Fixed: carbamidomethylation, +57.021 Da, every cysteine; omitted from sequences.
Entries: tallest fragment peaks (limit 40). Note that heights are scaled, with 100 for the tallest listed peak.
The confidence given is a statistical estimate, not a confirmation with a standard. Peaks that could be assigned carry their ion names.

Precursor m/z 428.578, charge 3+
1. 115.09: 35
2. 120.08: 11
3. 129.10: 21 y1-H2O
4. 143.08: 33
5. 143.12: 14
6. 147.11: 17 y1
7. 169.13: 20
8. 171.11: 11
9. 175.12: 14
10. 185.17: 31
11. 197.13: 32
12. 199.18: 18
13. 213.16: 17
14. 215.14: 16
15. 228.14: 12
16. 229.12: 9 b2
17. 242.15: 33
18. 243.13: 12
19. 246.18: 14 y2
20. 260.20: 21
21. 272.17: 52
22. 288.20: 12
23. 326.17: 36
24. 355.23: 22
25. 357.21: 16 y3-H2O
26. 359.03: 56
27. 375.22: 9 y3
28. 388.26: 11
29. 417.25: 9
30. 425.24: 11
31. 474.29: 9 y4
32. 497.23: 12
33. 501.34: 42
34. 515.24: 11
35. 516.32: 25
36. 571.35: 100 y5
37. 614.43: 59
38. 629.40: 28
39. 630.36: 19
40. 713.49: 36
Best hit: VEGVSAAVPVEVK
Confidence in the match: 99%
Chemical formula: C57H98N14O19; Calculated monoisotopic mass: 1282.7133 Da; Intensity explained: 20%; Backbone bonds with an ion: 6 of 12; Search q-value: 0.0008; From protein: Uncharacterized protein (SMACR_06292, A0A8S8ZWH9); Taxon: Sordaria macrospora; Neutral mass: 1282.712 Da; Order not shown by the fragments: V1-E2, G3-V8

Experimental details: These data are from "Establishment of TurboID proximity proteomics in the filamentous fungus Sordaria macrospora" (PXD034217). The sample under study is from Sordaria macrospora. The sample: material: mycelium; medium: Sordaria Westergaard's medium with 50 nM biotin and 40 mg/L arginine; time: 4 days growth; treatment: biotin boost 10 µM, 30 min; extract: biotin affinity purification (Strep-Tactin). Proteins were cut into peptides with trypsin. The instrument was Q Exactive HF. Note that fragments of known charge are reported as if singly charged.